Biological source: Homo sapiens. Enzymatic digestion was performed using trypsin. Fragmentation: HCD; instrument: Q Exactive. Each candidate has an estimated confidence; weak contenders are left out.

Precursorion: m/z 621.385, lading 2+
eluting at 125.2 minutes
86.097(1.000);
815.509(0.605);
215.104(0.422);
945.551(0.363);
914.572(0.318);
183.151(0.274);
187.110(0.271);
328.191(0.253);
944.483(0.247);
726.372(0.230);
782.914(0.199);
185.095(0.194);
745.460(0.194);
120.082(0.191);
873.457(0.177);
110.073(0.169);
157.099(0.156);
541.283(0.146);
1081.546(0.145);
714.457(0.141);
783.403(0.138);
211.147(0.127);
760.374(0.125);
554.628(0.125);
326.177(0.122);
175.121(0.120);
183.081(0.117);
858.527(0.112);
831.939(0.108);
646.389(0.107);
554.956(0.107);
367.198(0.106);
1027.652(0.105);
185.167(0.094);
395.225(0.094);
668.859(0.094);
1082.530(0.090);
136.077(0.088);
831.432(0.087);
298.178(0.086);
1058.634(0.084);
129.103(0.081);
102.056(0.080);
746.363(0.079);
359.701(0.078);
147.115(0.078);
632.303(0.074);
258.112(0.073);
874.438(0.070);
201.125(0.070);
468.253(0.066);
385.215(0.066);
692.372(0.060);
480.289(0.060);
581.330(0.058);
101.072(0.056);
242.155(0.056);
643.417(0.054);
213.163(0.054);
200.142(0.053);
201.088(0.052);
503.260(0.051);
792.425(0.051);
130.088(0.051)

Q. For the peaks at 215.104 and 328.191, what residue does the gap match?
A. The spacing comes out at 113.087. That corresponds to leucine or isoleucine (L/I), residue mass 113.084.

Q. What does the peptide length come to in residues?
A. 11 amino acid residues.

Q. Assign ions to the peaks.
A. 175.121: y1, 643.417: y5, 714.457: y6, 815.509: y7, 914.572: y8, 1027.652: y9, 215.104: b2, 328.191: b3, 581.330: b6-H2O, 187.110: a2, 86.097: imm. L/I, 102.056: imm. E

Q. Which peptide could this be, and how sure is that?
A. DVLVTAELILR (0.99)

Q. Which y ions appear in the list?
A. y1, y5, y6, y7, y8 and y9.

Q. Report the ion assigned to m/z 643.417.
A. Ion: y5. m/z: 643.417. Corresponds to the last 5 residues (ELILR), charge 1+.